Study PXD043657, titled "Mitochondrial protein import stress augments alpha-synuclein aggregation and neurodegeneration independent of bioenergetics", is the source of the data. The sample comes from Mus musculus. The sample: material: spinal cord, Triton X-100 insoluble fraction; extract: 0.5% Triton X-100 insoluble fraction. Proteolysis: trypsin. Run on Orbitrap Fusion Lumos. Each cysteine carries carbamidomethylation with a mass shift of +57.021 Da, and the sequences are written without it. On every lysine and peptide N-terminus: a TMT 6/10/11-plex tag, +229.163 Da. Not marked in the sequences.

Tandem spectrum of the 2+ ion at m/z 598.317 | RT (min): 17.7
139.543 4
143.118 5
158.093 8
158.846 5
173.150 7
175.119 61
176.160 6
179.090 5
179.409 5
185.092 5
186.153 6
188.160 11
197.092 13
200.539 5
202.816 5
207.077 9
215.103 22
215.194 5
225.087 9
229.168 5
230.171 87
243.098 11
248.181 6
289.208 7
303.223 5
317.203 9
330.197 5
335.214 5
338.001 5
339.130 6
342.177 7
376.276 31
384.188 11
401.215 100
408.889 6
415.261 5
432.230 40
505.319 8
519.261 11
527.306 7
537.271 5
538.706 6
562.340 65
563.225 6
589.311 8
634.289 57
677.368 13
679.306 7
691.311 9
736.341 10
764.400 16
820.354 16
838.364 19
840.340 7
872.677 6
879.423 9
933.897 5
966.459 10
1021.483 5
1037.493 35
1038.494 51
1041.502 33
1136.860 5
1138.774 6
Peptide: SN[Deamidated]SDGEK 99%
Modifications: deamidation on N2 | Chemical formula: C43[13C]8H84N10[15N]2O20 | Explained intensity: 39% | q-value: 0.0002 | Protein: Guanine nucleotide-binding protein G(s) subunit alpha isoforms XLas (Gnas, Q6R0H7) | Location: 821-827 | Species: Mus musculus | Neutral mass: 1194.619 Da | Stretches of unproven order: none
Peak identities:
y1 +K	376.276
y2 +E	505.319
y3 +G	562.340
y4 +D	677.368
y5 +S	764.400
y6 +N[Deamidated]	879.423
b1 +S	317.203
b2 +N[Deamidated]	432.230
b3 +S	519.261
b4 +D	634.289
b5 +G	691.311
b6 +E	820.354
a1	289.208
parent-H2O++	589.311
cleaved tag	230.171